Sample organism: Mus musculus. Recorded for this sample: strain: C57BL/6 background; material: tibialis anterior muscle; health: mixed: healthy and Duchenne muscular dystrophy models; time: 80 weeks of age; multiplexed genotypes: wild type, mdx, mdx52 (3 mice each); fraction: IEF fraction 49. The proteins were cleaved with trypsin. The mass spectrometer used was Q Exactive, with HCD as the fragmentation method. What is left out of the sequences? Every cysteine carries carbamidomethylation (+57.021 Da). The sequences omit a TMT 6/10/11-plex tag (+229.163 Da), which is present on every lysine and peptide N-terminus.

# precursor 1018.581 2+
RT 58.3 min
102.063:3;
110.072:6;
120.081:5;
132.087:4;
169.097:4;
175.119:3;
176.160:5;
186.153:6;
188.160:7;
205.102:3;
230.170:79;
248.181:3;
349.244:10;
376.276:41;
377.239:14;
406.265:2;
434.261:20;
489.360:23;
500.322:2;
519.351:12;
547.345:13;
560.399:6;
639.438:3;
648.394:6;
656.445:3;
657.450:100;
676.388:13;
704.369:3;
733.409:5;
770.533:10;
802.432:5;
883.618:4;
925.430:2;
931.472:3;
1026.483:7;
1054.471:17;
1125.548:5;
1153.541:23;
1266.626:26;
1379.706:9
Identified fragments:
376.276 y1 +K
489.360 y2 +L
560.399 y3 +A
657.450 y4 +P
770.533 y5 +I
377.239 b1 +F
434.261 b2 +G
547.345 b3 +L
676.388 b4 +E
733.409 b5 +G
639.438 y4-H2O
349.244 a1
406.265 a2
519.351 a3
648.394 a4
169.097 PA internal
120.081 imm. F
230.170 cleaved tag
Best candidate: FGLEGCE(+14.02)VMIPALK
Est. probability: 85%
Other candidates: none of these [15%]
Modified residues: methylation on E7
Calculated monoisotopic mass: 2035.1252 Da
Intensity explained: 71%
Cleavages seen: 10 of 13
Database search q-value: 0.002
Source protein: 2-oxoglutarate dehydrogenase-like, mitochondrial (Ogdhl, E9Q7L0)
Residues: 284-297
Organism: Mus musculus
Measured neutral mass: 2035.147 Da